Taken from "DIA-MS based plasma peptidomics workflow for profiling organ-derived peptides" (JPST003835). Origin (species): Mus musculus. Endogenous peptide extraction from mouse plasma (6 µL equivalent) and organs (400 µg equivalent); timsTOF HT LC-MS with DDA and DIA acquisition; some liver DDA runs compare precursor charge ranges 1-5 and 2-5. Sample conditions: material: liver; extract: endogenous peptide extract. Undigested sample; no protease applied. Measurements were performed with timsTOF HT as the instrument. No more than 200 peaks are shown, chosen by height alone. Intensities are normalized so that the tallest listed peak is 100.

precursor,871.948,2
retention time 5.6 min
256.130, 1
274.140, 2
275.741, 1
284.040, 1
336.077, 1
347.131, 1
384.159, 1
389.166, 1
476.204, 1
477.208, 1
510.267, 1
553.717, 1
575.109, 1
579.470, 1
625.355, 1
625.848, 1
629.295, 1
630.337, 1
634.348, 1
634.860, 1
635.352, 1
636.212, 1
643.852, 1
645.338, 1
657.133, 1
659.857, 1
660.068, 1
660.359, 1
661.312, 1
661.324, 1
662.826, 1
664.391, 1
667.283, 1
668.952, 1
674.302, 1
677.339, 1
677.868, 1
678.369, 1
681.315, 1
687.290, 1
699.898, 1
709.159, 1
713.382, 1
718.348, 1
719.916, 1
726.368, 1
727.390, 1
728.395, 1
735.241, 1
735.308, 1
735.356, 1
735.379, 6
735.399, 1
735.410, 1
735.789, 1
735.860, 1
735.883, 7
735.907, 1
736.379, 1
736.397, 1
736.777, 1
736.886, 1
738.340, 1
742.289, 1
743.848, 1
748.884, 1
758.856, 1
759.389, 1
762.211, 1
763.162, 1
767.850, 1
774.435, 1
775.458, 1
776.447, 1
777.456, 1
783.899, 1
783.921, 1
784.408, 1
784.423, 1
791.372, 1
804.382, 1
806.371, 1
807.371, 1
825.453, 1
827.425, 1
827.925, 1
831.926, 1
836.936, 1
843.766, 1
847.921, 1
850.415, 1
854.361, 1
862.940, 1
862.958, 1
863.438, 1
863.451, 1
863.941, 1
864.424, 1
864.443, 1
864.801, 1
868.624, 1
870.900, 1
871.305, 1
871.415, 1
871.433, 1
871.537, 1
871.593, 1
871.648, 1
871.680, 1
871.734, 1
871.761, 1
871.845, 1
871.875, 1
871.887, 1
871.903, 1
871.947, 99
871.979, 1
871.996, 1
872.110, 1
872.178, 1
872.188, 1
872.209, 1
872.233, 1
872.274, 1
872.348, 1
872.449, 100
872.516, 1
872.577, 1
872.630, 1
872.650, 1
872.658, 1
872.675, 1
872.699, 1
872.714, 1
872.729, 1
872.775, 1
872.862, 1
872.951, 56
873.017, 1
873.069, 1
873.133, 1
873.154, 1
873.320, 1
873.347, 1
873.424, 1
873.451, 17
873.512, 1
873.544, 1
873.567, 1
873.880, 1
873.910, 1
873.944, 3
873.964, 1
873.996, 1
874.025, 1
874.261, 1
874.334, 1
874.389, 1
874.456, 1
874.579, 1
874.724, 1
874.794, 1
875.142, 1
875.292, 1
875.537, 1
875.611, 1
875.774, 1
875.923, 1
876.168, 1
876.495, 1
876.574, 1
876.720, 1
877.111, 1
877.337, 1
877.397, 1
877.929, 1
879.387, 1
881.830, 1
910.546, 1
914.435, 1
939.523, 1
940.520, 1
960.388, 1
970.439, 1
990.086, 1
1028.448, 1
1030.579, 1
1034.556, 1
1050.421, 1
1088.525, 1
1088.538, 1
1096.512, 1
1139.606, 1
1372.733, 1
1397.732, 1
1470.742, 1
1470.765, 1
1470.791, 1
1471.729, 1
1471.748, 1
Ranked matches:
  SGFRKAKYSGGKSDPSA | 99%
Modifications: none; Elemental formula: C75H119N23O25; Monoisotopic mass: 1741.8747 Da; Bonds covered: 10 of 16; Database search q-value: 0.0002; Organism: Mus musculus; Order not shown by the fragments: S1-A6, Y8-S9
Matched peaks:
precursor²⁺ 871.95
b14²⁺ 735.38
y3 274.14
precursor-H2O²⁺ 862.94
precursor-H2O²⁺ iso1 863.44
b12²⁺ 634.35
precursor-H2O²⁺ iso3 864.44
precursor-H2O²⁺ iso2 863.94
b7 775.46
b14-H2O²⁺ 726.37
y5 476.20
y4 389.17
b12-H2O²⁺ 625.36
b13²⁺ 677.87
y11 1096.51
b12-NH3²⁺ 625.85
y7 661.31
b11 1139.61
y3-H2O 256.13
b6-NH3 630.34
b16²⁺ iso1 827.93
b15²⁺ 783.90
b16²⁺ 827.43
b13²⁺ iso1 678.37
y8 718.35